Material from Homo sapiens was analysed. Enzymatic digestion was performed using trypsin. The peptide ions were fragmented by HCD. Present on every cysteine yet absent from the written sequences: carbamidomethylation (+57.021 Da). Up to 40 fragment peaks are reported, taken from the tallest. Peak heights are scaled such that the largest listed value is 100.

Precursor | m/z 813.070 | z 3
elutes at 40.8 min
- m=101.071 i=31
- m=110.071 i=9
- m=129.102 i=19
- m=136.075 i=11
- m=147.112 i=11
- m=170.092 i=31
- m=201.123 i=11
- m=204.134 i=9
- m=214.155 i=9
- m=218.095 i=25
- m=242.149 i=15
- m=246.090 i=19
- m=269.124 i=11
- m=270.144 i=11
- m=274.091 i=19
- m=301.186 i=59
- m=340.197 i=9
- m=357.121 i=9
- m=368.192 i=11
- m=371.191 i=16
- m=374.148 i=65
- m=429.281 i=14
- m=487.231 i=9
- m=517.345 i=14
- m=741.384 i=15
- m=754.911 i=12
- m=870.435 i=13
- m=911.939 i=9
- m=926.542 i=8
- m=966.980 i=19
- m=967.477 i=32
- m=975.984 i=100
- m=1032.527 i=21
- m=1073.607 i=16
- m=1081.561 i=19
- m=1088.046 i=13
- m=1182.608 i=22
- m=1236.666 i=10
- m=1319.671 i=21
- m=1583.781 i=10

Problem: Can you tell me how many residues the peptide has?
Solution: 21 residues long.

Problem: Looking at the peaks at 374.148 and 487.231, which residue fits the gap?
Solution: A residue mass of 113.084, that of leucine or isoleucine (L/I), matches the observed gap of 113.083.

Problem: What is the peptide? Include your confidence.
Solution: NMQLPNGVTYHTGTYQDRLTK
Confidence: 99%
Other possibilities: none found

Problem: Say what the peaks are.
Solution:
  147.112 y1
  517.345 y4
  1081.561 y9
  1182.608 y10
  1319.671 y11
  1583.781 y13
  870.435 y15(2+)
  975.984 y17(2+)
  1032.527 y18(2+)
  246.090 b2
  374.148 b3
  487.231 b4
  129.102 y1-H2O
  966.980 y17-H2O(2+)
  967.477 y17-NH3(2+)
  1088.046 y19-NH3(2+)
  357.121 b3-NH3
  218.095 a2
  201.123 VT internal
  214.155 QL-CO internal
  242.149 QL internal
  269.124 PNG internal
  368.192 PNGV internal
  101.071 immonium Q
  110.071 immonium H
  136.075 immonium Y

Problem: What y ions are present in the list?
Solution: y1, y4, y9, y10, y11, y13, y15, y17 and y18.

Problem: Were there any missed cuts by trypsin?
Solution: Missed after R18; count 1.

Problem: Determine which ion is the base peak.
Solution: The peak at m/z 975.984 is assigned to y17(2+), which represents the last 17 residues (PNGVTYHTGTYQDRLTK), charge 2+.